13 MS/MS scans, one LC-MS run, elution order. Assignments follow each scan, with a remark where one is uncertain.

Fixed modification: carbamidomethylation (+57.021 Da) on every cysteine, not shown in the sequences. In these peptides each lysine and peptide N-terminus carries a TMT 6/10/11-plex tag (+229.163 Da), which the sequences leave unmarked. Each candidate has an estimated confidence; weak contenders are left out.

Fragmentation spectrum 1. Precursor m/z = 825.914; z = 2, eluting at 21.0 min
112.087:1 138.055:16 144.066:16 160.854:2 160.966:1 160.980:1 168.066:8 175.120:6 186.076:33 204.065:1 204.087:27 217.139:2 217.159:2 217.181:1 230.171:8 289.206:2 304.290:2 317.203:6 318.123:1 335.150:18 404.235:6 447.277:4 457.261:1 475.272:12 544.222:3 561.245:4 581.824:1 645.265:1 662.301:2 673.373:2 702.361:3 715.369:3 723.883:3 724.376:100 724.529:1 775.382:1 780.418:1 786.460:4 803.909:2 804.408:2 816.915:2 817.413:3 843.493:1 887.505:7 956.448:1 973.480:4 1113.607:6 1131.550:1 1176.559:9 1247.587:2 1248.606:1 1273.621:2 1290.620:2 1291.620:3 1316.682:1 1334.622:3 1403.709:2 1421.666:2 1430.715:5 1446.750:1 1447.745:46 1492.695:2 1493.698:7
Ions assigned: {"112.087": "Imm-R-NH3", "138.055": "HexNAc fragment oxonium", "144.066": "HexNAc fragment oxonium", "168.066": "HexNAc-2H2O oxonium", "175.120": "y1", "186.076": "HexNAc-H2O oxonium", "204.087": "HexNAc oxonium", "230.171": "whole tag", "289.206": "a1", "317.203": "b1", "318.123": "y2-NH3", "335.150": "y2", "404.235": "b2", "447.277": "a3", "457.261": "b3-H2O", "475.272": "b3", "544.222": "y4-NH3", "561.245": "y4", "645.265": "y5-NH3", "662.301": "y5", "673.373": "b5", "724.376": "Y0^2", "775.382": "y6", "786.460": "b6", "887.505": "b7", "956.448": "y8-NH3", "973.480": "y8", "1113.607": "b9", "1131.550": "y10", "1273.621": "b10", "1447.745": "Y0"}
Hits:
1) SSAPTITPECR and O-linked sugar of composition HexNAc1 (+203.079 Da), position not fixed by the fragments [0.90]

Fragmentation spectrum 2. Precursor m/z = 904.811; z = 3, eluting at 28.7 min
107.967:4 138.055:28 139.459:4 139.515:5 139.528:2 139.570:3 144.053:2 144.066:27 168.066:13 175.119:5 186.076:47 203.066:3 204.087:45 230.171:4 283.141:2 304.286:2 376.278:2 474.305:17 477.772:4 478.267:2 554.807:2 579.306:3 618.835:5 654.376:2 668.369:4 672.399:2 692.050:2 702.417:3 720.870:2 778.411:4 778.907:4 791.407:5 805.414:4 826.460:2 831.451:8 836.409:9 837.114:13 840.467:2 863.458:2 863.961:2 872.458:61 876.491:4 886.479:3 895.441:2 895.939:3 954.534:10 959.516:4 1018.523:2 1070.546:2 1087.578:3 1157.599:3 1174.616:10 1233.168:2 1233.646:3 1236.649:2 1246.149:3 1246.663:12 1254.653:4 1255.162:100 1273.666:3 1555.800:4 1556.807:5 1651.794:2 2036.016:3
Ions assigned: {"138.055": "HexNAc fragment oxonium", "144.066": "HexNAc fragment oxonium", "168.066": "HexNAc-2H2O oxonium", "175.119": "y1", "186.076": "HexNAc-H2O oxonium", "204.087": "HexNAc oxonium", "230.171": "whole tag", "283.141": "internal PGQ", "474.305": "y4", "477.772": "b8^2", "554.807": "b10^2", "618.835": "b11^2", "654.376": "b5-H2O", "668.369": "b12^2", "672.399": "b5", "702.417": "y6", "720.870": "y13-H2O^2", "778.411": "y14^2", "778.907": "y14^2 M+1", "826.460": "b7", "831.451": "y7", "837.114": "Y0^3", "895.939": "b16-NH3^2", "954.534": "b8", "959.516": "y8", "1018.523": "b18^2", "1070.546": "y9-NH3", "1087.578": "y9", "1157.599": "y10-NH3", "1174.616": "y10", "1236.649": "b11", "1255.162": "Y0^2", "1273.666": "y11", "1555.800": "y14", "1556.807": "y14 M+1", "2036.016": "b18"}
Hits:
1) RGAGTPGQPGQVSQQELDTVVR, carrying O-linked sugar of composition HexNAc1 (+203.079 Da) at an undetermined site [0.90]

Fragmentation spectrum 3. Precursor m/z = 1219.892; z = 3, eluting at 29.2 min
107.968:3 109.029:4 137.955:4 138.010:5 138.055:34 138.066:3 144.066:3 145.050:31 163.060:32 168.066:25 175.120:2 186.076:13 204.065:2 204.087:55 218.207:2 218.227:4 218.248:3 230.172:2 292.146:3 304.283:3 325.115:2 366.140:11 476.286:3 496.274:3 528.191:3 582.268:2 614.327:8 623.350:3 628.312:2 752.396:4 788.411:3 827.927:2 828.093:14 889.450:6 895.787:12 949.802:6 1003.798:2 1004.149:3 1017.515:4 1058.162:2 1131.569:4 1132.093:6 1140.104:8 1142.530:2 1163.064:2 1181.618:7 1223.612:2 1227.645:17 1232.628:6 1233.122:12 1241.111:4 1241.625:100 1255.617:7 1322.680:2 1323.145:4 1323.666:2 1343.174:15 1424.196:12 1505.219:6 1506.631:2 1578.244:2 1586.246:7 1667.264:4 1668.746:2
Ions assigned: {"138.055": "HexNAc fragment oxonium", "144.066": "HexNAc fragment oxonium", "168.066": "HexNAc-2H2O oxonium", "175.120": "y1", "186.076": "HexNAc-H2O oxonium", "204.087": "HexNAc oxonium", "230.172": "whole tag", "366.140": "HexHexNAc oxonium", "476.286": "y4", "496.274": "b2", "528.191": "Hex2HexNAc oxonium", "614.327": "y10^2", "623.350": "y5", "752.396": "y6", "828.093": "Y1^3", "889.450": "y7", "895.787": "Y2^3", "949.802": "Y3^3", "1003.798": "Y4^3", "1017.515": "y8", "1131.569": "b8-H2O", "1140.104": "Y0^2", "1227.645": "y10", "1241.625": "Y1^2", "1343.174": "Y2^2", "1424.196": "Y3^2", "1505.219": "Y4^2", "1586.246": "Y5^2"}
Hits:
1) HEN[Glycan:HexNAc2Hex6]NTNLPIQHEFSLTR [0.90]
Monoisotopic mass: 3656.6414 Da | Matched intensity: 68% | Organism: Rattus norvegicus

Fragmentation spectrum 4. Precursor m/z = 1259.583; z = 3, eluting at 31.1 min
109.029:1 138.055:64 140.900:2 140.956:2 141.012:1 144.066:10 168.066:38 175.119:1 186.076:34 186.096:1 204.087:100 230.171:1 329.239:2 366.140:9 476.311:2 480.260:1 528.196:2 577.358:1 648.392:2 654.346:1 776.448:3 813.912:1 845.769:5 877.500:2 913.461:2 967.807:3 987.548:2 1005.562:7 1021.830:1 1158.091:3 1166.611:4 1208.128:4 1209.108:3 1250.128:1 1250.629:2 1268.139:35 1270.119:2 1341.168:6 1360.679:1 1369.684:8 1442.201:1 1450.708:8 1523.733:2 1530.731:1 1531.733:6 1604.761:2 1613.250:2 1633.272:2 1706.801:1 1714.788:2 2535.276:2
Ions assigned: {"138.055": "HexNAc fragment oxonium", "144.066": "HexNAc fragment oxonium", "168.066": "HexNAc-2H2O oxonium", "175.119": "y1", "186.076": "HexNAc-H2O oxonium", "204.087": "HexNAc oxonium", "230.171": "whole tag", "329.239": "b1", "366.140": "HexHexNAc oxonium", "476.311": "b2", "480.260": "y4", "528.196": "Hex2HexNAc oxonium", "577.358": "b3", "648.392": "b4", "776.448": "b5", "845.769": "Y1^3", "877.500": "b6", "913.461": "Y2^3", "987.548": "b7-H2O", "1005.562": "b7", "1166.611": "Y0^2", "1268.139": "Y1^2", "1341.168": "Y1+Fuc^2", "1369.684": "Y2^2", "1450.708": "Y3^2", "1531.733": "Y4^2", "2535.276": "Y1"}
Hits:
1) VFTAQTQPHEEQLN[Glycan:HexNAc4Hex3Fuc1]GTFR [0.90]
Monoisotopic mass: 3775.7149 Da | Matched intensity: 89%

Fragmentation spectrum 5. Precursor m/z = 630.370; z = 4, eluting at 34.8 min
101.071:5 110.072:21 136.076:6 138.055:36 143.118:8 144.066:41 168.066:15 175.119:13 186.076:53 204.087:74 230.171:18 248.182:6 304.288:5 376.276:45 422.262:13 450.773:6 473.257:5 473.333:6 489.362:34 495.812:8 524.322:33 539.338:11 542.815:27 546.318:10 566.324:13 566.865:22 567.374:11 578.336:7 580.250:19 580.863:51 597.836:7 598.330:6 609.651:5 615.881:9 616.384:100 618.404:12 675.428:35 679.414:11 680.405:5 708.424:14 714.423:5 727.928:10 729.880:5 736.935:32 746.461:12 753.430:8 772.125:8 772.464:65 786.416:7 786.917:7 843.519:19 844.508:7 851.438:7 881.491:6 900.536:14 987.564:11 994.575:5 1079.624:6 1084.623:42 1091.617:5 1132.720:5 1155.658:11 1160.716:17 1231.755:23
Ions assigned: {"101.071": "Imm-Q", "138.055": "HexNAc fragment oxonium", "144.066": "HexNAc fragment oxonium", "168.066": "HexNAc-2H2O oxonium", "186.076": "HexNAc-H2O oxonium", "204.087": "HexNAc oxonium", "230.171": "whole tag", "376.276": "y1", "422.262": "y6^2", "450.773": "y7^2", "489.362": "y2", "495.812": "b4^2", "524.322": "b5^2", "542.815": "y9^2", "578.336": "y10^2", "580.863": "b6^2", "616.384": "b7^2", "618.404": "y3", "675.428": "y4", "708.424": "b9^2", "727.928": "b10-H2O^2", "736.935": "b10^2", "746.461": "y5", "772.464": "Y0^3", "843.519": "y6", "900.536": "y7", "987.564": "y8", "1084.623": "y9", "1132.720": "a6", "1155.658": "y10", "1160.716": "b6", "1231.755": "b7"}
Hits:
1) KFQQGIAPS[Glycan:O-HexNAc1]GPAGELK [0.90]
Monoisotopic mass: 2517.4411 Da | Matched intensity: 76% | Organism: Rattus norvegicus

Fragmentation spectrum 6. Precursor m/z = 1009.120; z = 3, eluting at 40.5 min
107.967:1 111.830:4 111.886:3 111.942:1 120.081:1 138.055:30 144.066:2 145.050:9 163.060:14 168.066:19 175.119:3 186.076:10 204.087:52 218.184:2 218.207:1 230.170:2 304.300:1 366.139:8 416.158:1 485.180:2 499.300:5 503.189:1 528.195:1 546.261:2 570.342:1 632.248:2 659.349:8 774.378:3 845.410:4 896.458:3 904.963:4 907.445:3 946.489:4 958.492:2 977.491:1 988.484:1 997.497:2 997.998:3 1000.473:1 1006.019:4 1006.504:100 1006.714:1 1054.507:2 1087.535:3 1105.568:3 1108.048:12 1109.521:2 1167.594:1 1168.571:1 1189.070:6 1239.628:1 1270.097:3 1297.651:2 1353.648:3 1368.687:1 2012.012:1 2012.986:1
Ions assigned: {"120.081": "Imm-F", "138.055": "HexNAc fragment oxonium", "144.066": "HexNAc fragment oxonium", "168.066": "HexNAc-2H2O oxonium", "175.119": "y1", "186.076": "HexNAc-H2O oxonium", "204.087": "HexNAc oxonium", "230.170": "whole tag", "366.139": "HexHexNAc oxonium", "528.195": "Hex2HexNAc oxonium", "546.261": "y4", "659.349": "y5", "774.378": "y6", "845.410": "y7", "904.963": "Y0^2", "946.489": "b6-H2O", "958.492": "y8", "1006.504": "Y1^2", "1087.535": "y9-H2O", "1105.568": "y9", "1108.048": "Y2^2", "1189.070": "Y3^2", "1270.097": "Y4^2", "2012.012": "Y1"}
Hits:
1) N[Glycan:HexNAc2Hex5]CSIFLADINQER [0.90]
Monoisotopic mass: 3024.3318 Da | Matched intensity: 77% | Organism: Rattus norvegicus

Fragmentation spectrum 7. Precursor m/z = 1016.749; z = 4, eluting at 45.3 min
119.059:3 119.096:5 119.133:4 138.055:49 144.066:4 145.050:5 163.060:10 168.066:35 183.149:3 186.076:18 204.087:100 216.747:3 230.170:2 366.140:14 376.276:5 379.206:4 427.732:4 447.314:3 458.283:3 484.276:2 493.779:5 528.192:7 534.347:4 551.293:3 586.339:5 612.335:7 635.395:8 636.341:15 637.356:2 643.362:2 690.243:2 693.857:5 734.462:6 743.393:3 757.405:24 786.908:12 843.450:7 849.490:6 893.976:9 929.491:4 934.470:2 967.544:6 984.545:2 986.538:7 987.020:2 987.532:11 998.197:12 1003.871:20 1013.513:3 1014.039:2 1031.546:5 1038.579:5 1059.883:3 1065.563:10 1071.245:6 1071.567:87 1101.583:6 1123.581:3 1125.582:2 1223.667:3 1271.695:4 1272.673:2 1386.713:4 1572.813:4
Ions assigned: {"138.055": "HexNAc fragment oxonium", "144.066": "HexNAc fragment oxonium", "168.066": "HexNAc-2H2O oxonium", "186.076": "HexNAc-H2O oxonium", "204.087": "HexNAc oxonium", "230.170": "whole tag", "366.140": "HexHexNAc oxonium", "376.276": "y1", "447.314": "y2", "458.283": "b2", "493.779": "y7^2", "528.192": "Hex2HexNAc oxonium", "534.347": "y3", "551.293": "y8^2", "586.339": "b3", "635.395": "y4", "636.341": "y10^2", "643.362": "b4", "693.857": "y11^2", "734.462": "y5", "743.393": "y12^2", "757.405": "b5", "786.908": "y13^2", "843.450": "y14^2", "849.490": "y6", "893.976": "y15^2", "929.491": "y16^2", "967.544": "b7", "1003.871": "Y0^3", "1013.513": "y18-NH3^2", "1038.579": "b8", "1071.567": "Y1^3", "1101.583": "y8", "1223.667": "b10", "1386.713": "y11", "1572.813": "y13"}
Hits:
1) DLQGNPIAN[Glycan:HexNAc2Hex4]ATISVDGIDHDVTSAK [0.90]
Monoisotopic mass: 4062.9521 Da | Matched intensity: 80% | Organism: Rattus norvegicus

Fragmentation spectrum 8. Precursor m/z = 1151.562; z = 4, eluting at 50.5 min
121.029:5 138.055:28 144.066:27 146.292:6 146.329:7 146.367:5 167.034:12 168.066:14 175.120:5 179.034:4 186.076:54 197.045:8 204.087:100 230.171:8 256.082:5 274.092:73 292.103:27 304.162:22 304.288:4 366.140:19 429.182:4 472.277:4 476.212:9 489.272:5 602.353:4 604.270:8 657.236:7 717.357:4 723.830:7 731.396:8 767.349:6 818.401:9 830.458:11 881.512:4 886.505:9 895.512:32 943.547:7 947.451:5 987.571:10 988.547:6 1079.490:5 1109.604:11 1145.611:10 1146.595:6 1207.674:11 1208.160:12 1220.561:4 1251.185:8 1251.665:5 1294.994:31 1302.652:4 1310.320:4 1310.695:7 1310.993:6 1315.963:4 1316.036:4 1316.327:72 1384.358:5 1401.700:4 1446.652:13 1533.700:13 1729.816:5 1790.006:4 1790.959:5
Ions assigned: {"138.055": "HexNAc fragment oxonium", "144.066": "HexNAc fragment oxonium", "168.066": "HexNAc-2H2O oxonium", "175.120": "y1", "186.076": "HexNAc-H2O oxonium", "204.087": "HexNAc oxonium", "230.171": "whole tag", "274.092": "NeuAc-H2O oxonium", "292.103": "NeuAc oxonium", "304.162": "y2", "366.140": "HexHexNAc oxonium", "429.182": "internal PSPM[Oxidation]", "476.212": "y4", "489.272": "b2", "602.353": "b3", "604.270": "y5", "657.236": "HexHexNAcNeuAc oxonium", "717.357": "y6", "723.830": "y12^2", "731.396": "b4", "767.349": "y13^2", "818.401": "y7", "830.458": "b5", "886.505": "b12-H2O^2", "895.512": "b12^2", "943.547": "b6", "947.451": "y8", "987.571": "b14^2", "1079.490": "y19^2", "1109.604": "b16^2", "1145.611": "b8", "1207.674": "b18^2", "1220.561": "y10", "1251.185": "b19^2", "1316.327": "Y0^3", "1401.700": "y23^2", "1446.652": "y12", "1533.700": "y13", "1729.816": "y15", "1790.006": "b12"}
Hits:
1) CVLEVISDSLSKPSPM[Oxidation]PVSPECLETLQGDER plus O-linked sugar of composition HexNAc1Hex1NeuAc1 (+656.228 Da), site not determined [0.90]

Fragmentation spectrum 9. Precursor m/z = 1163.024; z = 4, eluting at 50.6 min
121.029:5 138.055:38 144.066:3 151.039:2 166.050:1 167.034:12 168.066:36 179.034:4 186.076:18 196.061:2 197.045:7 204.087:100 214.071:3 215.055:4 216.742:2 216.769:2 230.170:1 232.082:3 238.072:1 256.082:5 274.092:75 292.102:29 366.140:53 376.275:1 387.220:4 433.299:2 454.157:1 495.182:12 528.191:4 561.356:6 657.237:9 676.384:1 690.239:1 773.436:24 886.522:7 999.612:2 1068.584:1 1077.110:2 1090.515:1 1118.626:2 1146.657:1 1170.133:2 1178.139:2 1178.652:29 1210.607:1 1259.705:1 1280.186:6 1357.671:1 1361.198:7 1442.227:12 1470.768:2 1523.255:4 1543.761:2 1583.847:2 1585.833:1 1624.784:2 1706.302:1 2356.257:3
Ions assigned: {"138.055": "HexNAc fragment oxonium", "144.066": "HexNAc fragment oxonium", "168.066": "HexNAc-2H2O oxonium", "186.076": "HexNAc-H2O oxonium", "204.087": "HexNAc oxonium", "230.170": "whole tag", "274.092": "NeuAc-H2O oxonium", "292.102": "NeuAc oxonium", "366.140": "HexHexNAc oxonium", "376.275": "y1", "387.220": "y5^2", "433.299": "y2", "528.191": "Hex2HexNAc oxonium", "561.356": "y3", "657.237": "HexHexNAcNeuAc oxonium", "676.384": "y4", "773.436": "y5", "886.522": "y6", "999.612": "y7", "1077.110": "Y0^2", "1146.657": "y8", "1178.652": "Y1^2", "1280.186": "Y2^2", "1361.198": "Y3^2", "1442.227": "Y4^2", "1523.255": "Y5^2", "2356.257": "Y1"}
Hits:
1) YTGN[Glycan:HexNAc4Hex5NeuAc3]ASALFILPDQGK [0.90]
Monoisotopic mass: 4648.0613 Da | Matched intensity: 84%

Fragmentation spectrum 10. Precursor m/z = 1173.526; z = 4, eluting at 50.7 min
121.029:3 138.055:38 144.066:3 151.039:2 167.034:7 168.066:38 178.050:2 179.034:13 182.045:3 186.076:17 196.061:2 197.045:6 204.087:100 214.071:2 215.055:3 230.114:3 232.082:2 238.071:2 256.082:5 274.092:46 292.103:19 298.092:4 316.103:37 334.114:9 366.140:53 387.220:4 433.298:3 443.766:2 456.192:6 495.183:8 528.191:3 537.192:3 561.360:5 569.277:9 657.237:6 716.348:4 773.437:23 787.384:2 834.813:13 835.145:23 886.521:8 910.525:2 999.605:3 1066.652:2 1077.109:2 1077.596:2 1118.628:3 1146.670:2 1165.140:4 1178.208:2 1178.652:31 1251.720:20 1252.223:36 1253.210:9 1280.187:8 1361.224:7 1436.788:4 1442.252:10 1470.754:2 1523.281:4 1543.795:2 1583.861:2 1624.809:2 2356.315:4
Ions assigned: {"138.055": "HexNAc fragment oxonium", "144.066": "HexNAc fragment oxonium", "168.066": "HexNAc-2H2O oxonium", "186.076": "HexNAc-H2O oxonium", "204.087": "HexNAc oxonium", "230.114": "internal ASA", "274.092": "NeuAc-H2O oxonium", "292.103": "NeuAc oxonium", "366.140": "HexHexNAc oxonium", "387.220": "y5^2", "433.298": "y2", "443.766": "y6^2", "528.191": "Hex2HexNAc oxonium", "561.360": "y3", "657.237": "HexHexNAcNeuAc oxonium", "773.437": "y5", "886.521": "y6", "999.605": "y7", "1077.109": "Y0^2", "1146.670": "y8", "1178.652": "Y1^2", "1280.187": "Y2^2", "1361.224": "Y3^2", "1442.252": "Y4^2", "1523.281": "Y5^2"}
Hits:
1) YTGNASALFILPDQGK, glycosylated (about 2538 Da of glycan, composition uncertain) [0.90]

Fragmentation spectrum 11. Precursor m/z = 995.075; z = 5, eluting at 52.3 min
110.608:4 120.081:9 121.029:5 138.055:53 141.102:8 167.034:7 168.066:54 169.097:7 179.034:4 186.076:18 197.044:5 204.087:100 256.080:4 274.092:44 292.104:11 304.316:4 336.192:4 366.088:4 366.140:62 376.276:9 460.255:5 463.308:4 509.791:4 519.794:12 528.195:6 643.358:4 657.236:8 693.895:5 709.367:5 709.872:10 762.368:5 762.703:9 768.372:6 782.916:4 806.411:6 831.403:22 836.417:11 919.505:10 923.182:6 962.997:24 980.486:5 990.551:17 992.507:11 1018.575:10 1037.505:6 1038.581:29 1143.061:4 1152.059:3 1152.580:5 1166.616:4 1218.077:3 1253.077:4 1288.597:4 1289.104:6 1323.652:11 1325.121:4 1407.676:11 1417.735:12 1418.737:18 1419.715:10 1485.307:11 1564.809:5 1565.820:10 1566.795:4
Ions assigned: no assignments
Hits: unassigned

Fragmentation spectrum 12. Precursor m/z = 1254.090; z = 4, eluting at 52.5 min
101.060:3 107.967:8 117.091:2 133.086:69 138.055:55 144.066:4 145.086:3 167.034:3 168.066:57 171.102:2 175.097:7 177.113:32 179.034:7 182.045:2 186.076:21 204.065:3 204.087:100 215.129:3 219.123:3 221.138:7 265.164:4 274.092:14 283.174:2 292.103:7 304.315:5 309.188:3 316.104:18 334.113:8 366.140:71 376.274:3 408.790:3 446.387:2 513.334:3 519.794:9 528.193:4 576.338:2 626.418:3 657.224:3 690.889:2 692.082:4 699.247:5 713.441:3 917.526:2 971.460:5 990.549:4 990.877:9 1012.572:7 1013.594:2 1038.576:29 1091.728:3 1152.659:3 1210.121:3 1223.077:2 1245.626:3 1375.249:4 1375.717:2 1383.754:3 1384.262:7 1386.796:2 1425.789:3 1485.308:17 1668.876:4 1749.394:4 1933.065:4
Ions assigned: no assignments
Hits: not identified

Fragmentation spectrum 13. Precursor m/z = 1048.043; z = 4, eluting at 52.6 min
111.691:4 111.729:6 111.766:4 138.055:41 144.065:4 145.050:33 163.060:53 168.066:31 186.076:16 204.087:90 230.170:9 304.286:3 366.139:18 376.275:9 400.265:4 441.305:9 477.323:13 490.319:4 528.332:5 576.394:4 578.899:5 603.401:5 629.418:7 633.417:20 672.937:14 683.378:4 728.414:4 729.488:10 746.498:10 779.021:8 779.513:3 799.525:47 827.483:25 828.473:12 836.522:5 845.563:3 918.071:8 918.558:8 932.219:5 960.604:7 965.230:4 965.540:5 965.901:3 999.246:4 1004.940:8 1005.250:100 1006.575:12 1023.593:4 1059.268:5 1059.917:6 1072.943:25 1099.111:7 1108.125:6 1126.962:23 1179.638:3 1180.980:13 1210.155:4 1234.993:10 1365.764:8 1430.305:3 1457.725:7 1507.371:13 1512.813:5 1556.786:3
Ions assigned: {"138.055": "HexNAc fragment oxonium", "144.065": "HexNAc fragment oxonium", "168.066": "HexNAc-2H2O oxonium", "186.076": "HexNAc-H2O oxonium", "204.087": "HexNAc oxonium", "230.170": "whole tag", "366.139": "HexHexNAc oxonium", "376.275": "y1", "400.265": "y5^2", "490.319": "y2", "578.899": "y6^2", "603.401": "y3", "629.418": "y7^2", "672.937": "y8^2", "729.488": "y9^2", "779.021": "y10^2", "799.525": "y5", "836.522": "y11^2", "918.071": "y12^2", "1005.250": "Y1^3", "1006.575": "b14^2", "1072.943": "Y2^3", "1126.962": "Y3^3", "1180.980": "Y4^3", "1234.993": "Y5^3", "1507.371": "Y1^2"}
Hits:
1) N[Glycan:HexNAc2Hex6]LSFATIYDVLSTKPVLNK [0.90]
Monoisotopic mass: 4188.1319 Da | Matched intensity: 62% | Organism: Rattus norvegicus

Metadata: The sample was taken from Rattus norvegicus. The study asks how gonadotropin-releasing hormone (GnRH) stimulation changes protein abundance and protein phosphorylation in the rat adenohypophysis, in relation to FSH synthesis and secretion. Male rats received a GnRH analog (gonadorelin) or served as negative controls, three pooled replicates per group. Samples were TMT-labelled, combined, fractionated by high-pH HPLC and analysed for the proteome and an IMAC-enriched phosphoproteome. Experimental condition: material: adenohypophysis; multiplexed conditions: negative control and GnRH (gonadorelin) treated. The digestion used trypsin. Mass spectrometer Q Exactive HF, fragmentation HCD.